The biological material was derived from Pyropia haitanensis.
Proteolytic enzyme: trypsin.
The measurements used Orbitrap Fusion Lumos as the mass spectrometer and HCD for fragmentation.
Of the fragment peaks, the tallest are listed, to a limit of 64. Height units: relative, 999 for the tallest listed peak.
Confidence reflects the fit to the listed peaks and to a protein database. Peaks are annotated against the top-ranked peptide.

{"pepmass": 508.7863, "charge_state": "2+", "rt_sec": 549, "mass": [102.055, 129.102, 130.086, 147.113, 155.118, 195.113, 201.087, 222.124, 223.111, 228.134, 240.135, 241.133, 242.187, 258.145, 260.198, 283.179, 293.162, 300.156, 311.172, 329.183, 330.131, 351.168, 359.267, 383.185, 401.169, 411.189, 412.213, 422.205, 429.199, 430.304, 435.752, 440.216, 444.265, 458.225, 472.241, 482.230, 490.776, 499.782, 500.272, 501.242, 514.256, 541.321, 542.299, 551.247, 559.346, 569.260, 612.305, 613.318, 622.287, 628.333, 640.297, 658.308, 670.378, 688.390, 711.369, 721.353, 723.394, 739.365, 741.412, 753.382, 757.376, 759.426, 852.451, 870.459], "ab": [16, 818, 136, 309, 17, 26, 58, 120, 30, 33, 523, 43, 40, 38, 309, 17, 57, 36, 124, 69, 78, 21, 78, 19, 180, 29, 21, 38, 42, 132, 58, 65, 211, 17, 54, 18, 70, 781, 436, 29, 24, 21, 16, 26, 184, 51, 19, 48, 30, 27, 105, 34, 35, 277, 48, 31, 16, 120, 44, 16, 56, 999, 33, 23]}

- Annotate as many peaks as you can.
  147.11 -> y1; 260.20 -> y2; 359.27 -> y3; 430.30 -> y4; 559.35 -> y5; 688.39 -> y6; 759.43 -> y7; 444.27 -> y8 2+; 258.15 -> b2; 329.18 -> b3; 458.23 -> b4; 658.31 -> b6; 757.38 -> b7; 870.46 -> b8; 129.10 -> y1-H2O; 130.09 -> y1-NH3; 242.19 -> y2-H2O; 670.38 -> y6-H2O; 741.41 -> y7-H2O; 435.75 -> y8-NH3 2+; 240.14 -> b2-H2O; 311.17 -> b3-H2O; 440.22 -> b4-H2O; 569.26 -> b5-H2O; 640.30 -> b6-H2O; 739.37 -> b7-H2O; 852.45 -> b8-H2O; 102.06 -> a1; 499.78 -> precursor-H2O 2+; 500.27 -> precursor-NH3 2+; 201.09 -> int(AE); 300.16 -> int(EAV); 330.13 -> int(AEE); 401.17 -> int(AEEA); 429.20 -> int(EEAV)

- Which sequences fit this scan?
  EKAEEAVLK
Conf.: 99%
Other possibilities: n/a